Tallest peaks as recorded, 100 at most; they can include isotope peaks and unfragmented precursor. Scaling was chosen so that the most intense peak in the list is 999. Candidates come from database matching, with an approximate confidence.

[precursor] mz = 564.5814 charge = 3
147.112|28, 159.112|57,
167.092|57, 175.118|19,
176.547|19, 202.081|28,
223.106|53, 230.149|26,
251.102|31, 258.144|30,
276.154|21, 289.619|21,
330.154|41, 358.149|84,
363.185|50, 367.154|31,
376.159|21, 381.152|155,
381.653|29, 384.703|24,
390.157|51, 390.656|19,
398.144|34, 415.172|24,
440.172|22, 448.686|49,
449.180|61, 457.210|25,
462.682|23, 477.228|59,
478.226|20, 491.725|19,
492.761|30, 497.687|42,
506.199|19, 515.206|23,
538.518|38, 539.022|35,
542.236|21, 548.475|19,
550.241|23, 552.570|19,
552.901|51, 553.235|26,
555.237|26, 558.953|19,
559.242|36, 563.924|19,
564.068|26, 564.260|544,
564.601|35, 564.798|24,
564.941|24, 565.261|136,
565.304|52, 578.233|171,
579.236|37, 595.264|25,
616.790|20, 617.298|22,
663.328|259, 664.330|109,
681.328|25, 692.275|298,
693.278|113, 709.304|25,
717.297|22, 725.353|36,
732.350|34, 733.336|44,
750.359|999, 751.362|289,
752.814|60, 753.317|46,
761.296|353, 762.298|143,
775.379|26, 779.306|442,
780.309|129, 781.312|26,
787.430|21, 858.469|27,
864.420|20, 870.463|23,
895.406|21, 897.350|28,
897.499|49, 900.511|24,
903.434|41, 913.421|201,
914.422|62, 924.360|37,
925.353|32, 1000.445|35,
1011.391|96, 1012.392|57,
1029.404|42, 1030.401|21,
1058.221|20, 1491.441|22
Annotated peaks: {"147.11": "y1", "276.15": "y2", "363.19": "y3", "477.23": "y4", "663.33": "y6", "750.36": "y7", "913.42": "y8", "457.21": "y8++", "1000.45": "y9", "358.15": "b2", "415.17": "b3", "578.23": "b4", "289.62": "b4++", "692.28": "b5", "779.31": "b6", "390.16": "b6++", "1029.40": "b8", "515.21": "b8++", "258.14": "y2-H2O", "732.35": "y7-H2O", "733.34": "y7-NH3", "895.41": "y8-H2O", "491.73": "y9-H2O++", "761.30": "b6-H2O", "381.15": "b6-H2O++", "924.36": "b7-H2O", "462.68": "b7-H2O++", "1011.39": "b8-H2O", "506.20": "b8-H2O++", "167.09": "a1", "330.15": "a2", "550.24": "a4", "202.08": "int NS", "223.11": "int SY-CO", "251.10": "int SY", "381.65": "b6-H2O++ 13C", "390.66": "b6++ 13C", "579.24": "b4 13C", "664.33": "y6 13C", "693.28": "b5 13C", "751.36": "y7 13C", "762.30": "b6-H2O 13C", "780.31": "b6 13C", "781.31": "b6 13C2", "914.42": "y8 13C", "1012.39": "b8-H2O 13C", "1030.40": "b8 13C"}
Best candidate: [Carbamidomethyl]-HYGYNSYSVSNSEK
How sure: uncertain
Also possible: H[Carbamidomethyl]YGYNSYSVSNSEK - outside chance

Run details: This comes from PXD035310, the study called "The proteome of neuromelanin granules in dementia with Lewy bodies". Origin (species): Homo sapiens. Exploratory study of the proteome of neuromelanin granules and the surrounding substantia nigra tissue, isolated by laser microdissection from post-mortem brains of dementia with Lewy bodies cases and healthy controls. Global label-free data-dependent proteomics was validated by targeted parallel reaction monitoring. Protein cleavage by trypsin. Acquired on Orbitrap Fusion Lumos with HCD.